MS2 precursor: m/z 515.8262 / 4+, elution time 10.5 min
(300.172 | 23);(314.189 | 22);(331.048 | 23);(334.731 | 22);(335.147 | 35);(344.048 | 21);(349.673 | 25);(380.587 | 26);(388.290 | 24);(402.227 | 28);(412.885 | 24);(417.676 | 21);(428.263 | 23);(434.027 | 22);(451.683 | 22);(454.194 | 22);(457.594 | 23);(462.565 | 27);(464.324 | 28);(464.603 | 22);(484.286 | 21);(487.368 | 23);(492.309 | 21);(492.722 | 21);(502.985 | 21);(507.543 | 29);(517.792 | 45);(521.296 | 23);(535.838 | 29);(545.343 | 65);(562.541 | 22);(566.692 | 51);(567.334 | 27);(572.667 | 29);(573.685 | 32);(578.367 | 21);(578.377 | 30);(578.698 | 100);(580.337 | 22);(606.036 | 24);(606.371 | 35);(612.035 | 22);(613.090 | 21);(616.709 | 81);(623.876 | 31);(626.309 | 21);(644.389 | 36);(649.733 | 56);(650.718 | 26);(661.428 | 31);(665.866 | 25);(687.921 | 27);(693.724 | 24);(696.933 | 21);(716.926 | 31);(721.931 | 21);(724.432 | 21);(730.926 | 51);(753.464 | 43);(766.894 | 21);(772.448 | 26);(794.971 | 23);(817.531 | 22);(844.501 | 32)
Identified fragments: y16(3+) = 616.709, y14(3+) = 545.343, y17(3+) = 649.733, y13(2+) = 753.464, b11(2+) = 623.876, y8(2+) = 464.324, b10(2+) = 567.334, b12(2+) = 687.921, y3 = 388.290, y4 = 487.368, y14(2+) = 817.531, y15(4+) = 434.027, y15(3+) = 578.367
Shortlist:
  IVDVKANKHQIKQAVKKL	secure
PTMs: none
Calculated monoisotopic mass: 2059.2630 Da
Explained intensity: 25%
Bonds covered: 10 of 17
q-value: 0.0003
Protein: Large ribosomal subunit protein uL23 (Rpl23a, P62751)
Residues: 99-116
Precursor neutral mass: 2059.276 Da

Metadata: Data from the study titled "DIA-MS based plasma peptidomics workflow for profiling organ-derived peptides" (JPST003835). The sample originates from Mus musculus. A protease was not used on the sample before the peptides were measured. The peptides were measured on timsTOF HT.